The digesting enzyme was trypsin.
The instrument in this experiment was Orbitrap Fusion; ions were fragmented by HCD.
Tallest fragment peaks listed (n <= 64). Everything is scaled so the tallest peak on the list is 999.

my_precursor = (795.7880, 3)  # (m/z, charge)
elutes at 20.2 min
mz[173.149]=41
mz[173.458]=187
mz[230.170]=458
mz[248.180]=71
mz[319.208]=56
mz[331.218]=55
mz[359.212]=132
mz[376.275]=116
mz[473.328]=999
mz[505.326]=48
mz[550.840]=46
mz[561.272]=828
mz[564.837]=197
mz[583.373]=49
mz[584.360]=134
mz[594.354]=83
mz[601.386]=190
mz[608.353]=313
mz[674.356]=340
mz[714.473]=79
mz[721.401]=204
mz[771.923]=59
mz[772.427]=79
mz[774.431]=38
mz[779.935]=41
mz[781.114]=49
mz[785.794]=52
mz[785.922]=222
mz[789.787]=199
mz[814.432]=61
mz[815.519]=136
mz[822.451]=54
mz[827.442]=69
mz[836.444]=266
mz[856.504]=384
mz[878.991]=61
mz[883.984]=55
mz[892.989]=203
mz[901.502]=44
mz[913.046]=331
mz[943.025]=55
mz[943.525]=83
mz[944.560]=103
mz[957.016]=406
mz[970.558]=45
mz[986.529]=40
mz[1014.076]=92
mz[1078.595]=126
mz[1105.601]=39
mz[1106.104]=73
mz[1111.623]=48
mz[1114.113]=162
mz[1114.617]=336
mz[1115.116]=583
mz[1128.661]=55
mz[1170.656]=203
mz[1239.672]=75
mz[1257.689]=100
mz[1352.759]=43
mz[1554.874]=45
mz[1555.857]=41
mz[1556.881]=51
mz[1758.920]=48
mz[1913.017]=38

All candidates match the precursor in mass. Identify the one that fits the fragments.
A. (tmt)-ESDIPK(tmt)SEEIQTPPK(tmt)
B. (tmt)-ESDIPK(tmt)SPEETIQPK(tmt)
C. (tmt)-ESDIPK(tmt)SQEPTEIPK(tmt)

Best fit: B
Matched b and y ions: 16 for A, 24 for B and 16 for C.

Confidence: 0.99
Assigned peaks: y1 at 376.275; y2 at 473.328; y3 at 601.386; y4 at 714.473; y5 at 815.519; y6 at 944.560; y8 at 1170.656; y9 at 1257.689; y11²⁺ at 856.504; y12²⁺ at 913.046; y13²⁺ at 970.558; y14²⁺ at 1014.076; b1 at 359.212; b3 at 561.272; b4 at 674.356; b6 at 1128.661; b6²⁺ at 564.837; b7²⁺ at 608.353; b9²⁺ at 721.401; b10²⁺ at 785.922; b11²⁺ at 836.444; b12²⁺ at 892.989; b13 at 1913.017; b13²⁺ at 957.016; y3-H2O at 583.373; y3-NH3 at 584.360; y9-H2O at 1239.672; b11-H2O²⁺ at 827.442; b12-H2O²⁺ at 883.984; a1 at 331.218; prec-H2O³⁺ at 789.787; whole tag at 230.170